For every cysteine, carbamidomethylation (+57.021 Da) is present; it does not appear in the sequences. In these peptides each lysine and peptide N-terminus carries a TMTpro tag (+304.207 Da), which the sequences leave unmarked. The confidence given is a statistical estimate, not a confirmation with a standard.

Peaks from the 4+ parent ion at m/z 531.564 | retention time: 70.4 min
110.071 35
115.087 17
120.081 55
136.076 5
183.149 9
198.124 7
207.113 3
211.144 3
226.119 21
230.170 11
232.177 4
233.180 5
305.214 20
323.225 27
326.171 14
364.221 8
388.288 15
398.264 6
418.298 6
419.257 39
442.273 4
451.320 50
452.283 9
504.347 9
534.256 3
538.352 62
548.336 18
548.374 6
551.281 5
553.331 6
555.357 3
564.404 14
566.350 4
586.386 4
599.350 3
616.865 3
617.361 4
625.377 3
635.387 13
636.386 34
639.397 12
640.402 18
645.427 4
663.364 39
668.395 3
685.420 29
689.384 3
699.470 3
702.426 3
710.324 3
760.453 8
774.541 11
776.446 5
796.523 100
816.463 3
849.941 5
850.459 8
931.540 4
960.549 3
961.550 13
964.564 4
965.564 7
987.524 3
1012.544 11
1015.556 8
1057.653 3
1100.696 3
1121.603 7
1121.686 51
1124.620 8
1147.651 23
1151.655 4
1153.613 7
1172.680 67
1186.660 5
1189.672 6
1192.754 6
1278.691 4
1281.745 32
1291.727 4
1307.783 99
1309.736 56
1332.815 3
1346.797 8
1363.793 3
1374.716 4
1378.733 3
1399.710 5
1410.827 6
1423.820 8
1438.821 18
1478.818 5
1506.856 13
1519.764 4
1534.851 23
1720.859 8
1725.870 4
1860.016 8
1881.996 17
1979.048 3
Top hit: NLLDKDMFSK
Certainty: 99%
Matched intensity: 33%
Bonds covered: 8 of 9
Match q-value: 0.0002
Measured neutral mass: 2122.227 Da
Ions assigned:
1307.783	b6
538.352	y2
120.081	immonium F
451.320	y1
419.257	b1
663.364	internal-DKD
685.420	y3
305.214	tag ion
1438.821	b7
504.347	a2
760.453	b4
1192.754	b5
1410.827	a7
776.446	internal-LDKD
1478.818	y7
645.427	b3
816.463	y4
668.395	y3-NH3
1363.793	y6

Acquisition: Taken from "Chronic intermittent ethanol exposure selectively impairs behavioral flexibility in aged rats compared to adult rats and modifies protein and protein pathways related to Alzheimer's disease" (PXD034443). The specimen is from Rattus norvegicus. Conditions of this sample: material: hippocampus; time: aged (70 weeks old at start); tmt mix: ethanol gavage and water gavage rats; fraction: 16. The peptides result from digestion with trypsin. MS used: Q Exactive HF.